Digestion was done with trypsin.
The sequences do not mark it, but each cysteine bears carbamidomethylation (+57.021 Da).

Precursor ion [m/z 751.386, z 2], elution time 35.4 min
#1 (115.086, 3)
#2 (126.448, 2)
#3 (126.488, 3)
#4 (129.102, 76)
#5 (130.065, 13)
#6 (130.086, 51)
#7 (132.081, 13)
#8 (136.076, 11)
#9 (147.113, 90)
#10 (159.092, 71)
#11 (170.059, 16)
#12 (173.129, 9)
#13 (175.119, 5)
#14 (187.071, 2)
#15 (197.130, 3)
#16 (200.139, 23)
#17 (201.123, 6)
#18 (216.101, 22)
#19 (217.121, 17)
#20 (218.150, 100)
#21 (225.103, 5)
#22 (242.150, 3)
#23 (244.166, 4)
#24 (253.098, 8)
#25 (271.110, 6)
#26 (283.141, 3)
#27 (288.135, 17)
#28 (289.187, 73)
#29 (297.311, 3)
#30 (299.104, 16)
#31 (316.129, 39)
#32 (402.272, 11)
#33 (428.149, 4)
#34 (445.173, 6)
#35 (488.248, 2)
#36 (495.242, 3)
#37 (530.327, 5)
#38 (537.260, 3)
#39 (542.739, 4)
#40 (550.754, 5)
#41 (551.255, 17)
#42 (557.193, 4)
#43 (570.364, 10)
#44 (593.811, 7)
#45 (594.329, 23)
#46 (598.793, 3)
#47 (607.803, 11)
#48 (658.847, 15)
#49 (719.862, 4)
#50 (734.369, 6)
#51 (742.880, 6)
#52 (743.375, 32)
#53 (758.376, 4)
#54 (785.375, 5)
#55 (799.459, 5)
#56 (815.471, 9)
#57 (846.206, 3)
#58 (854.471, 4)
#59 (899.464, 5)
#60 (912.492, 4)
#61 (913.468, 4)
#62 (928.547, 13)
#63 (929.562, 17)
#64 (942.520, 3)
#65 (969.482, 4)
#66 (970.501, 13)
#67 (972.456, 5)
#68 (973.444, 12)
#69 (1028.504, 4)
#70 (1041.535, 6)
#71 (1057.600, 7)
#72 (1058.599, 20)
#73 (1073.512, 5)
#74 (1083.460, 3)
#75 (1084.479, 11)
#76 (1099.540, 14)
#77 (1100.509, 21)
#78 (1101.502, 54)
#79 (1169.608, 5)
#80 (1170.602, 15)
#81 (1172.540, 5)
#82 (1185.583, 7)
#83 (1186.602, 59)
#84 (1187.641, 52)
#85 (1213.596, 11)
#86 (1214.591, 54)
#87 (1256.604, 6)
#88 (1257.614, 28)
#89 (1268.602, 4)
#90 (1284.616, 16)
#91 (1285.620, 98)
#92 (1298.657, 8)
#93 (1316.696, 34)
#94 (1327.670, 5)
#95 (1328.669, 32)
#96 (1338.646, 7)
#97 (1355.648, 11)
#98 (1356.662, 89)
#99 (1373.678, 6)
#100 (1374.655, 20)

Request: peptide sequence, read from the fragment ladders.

Precursor m/z 751.386 at 2+ works out to 1500.757 Da neutral mass.

y-ion ladder, read starting at the C-terminus, from H2O plus a proton (19.018):
y1 147.113: +128.095 = K
y2 218.150: +71.037 = A
y3 289.187: +71.037 = A
y4 402.272: +113.085 = L/I
y5 530.327: +128.055 = Q
y7 815.471: +285.144 = perhaps E + R, or V + W (order unknown)
y8 928.547: +113.076 = L/I
y9 1057.600: +129.053 = E
MH+ minus the last y ion: 444.16 = a gap that this step does not resolve

We read the b series from the N-terminus, starting from a proton (1.007):
b2 316.129: +315.122 = perhaps E + W (order unknown)
b3 445.173: +129.044 = E
b(n) 972.456: +527.283 = a gap that this step does not resolve
b(n) 1100.509: +128.053 = Q
b(n) 1213.596: +113.087 = L/I
b(n) 1284.616: +71.020 = A
b(n) 1355.648: +71.032 = A
Beyond the last b ion, up to the whole peptide (MH+, less water): 128.11 = K

Together the steps give [315.122 Da]EEL[285.144 Da]QLAAK, with each open stretch written as its mass. Each L may be isoleucine.

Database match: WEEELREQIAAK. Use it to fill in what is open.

Gap 315.122 -> WE (315.122)
Gap 285.144 -> RE (285.144)
Peptide mass: 1500.757 Da (calculated).

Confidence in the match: firm
Assignments: y1-H2O (129.102), y1-NH3 (130.086), y1 (147.113), Imm-W (159.092), y2-H2O (200.139), y2-NH3 (201.123), y2 (218.150), a2 (288.135), y3 (289.187), b2 (316.129), y4 (402.272), b3 (445.173), y5 (530.327), b8²⁺ (550.754), b9-NH3²⁺ (598.793), parent-NH3²⁺ (742.880), y7 (815.471), y8 (928.547), b7 (972.456), y9 (1057.600), b8-NH3 (1083.460), b8 (1100.509), y10-NH3 (1169.608), a9 (1185.583), b9 (1213.596), b10 (1284.616), y11-NH3 (1298.657), a11 (1327.670), b11-NH3 (1338.646), b11 (1355.648)